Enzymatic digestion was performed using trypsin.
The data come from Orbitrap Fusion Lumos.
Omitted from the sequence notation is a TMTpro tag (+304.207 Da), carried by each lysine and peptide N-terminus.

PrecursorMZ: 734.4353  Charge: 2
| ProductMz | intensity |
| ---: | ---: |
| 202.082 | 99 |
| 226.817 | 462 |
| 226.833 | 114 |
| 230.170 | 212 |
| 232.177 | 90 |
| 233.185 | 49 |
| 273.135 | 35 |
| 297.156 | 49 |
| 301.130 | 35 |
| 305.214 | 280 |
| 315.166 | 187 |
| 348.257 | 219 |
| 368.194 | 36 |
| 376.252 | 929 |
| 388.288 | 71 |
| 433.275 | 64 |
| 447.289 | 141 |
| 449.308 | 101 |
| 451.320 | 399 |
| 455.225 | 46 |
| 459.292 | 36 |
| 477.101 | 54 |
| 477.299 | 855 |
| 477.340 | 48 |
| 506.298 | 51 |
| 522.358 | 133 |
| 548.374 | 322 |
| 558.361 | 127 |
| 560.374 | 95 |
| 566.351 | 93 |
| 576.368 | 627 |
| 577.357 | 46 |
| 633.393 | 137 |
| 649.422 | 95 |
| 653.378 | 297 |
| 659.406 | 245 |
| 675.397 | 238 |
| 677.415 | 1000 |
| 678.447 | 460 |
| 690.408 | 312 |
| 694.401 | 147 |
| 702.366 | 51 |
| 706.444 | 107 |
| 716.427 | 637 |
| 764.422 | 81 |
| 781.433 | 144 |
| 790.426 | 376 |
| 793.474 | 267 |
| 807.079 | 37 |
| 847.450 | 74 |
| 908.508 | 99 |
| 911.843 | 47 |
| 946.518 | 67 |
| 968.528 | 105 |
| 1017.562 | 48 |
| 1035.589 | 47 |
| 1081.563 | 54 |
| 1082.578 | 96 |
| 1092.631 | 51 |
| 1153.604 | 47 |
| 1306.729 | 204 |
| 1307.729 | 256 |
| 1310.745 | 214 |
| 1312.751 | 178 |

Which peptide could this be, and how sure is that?
- AALDN[Deamidated]GVAK: confident

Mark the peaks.
mz,ion
376.252,b1
678.447,y4
451.320,y1
790.426,b5
305.214,whole tag
793.474,y5
675.397,b4
348.257,a1
447.289,b2
522.358,y2
908.508,y6
560.374,b3
847.450,b6
946.518,b7
1092.631,y8
1017.562,b8

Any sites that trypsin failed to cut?
Zero missed sites.

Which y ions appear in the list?
y1, y2, y4, y5, y6 and y8.

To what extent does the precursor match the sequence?
We calculate m/z 734.4368, so the error is -2.0 ppm.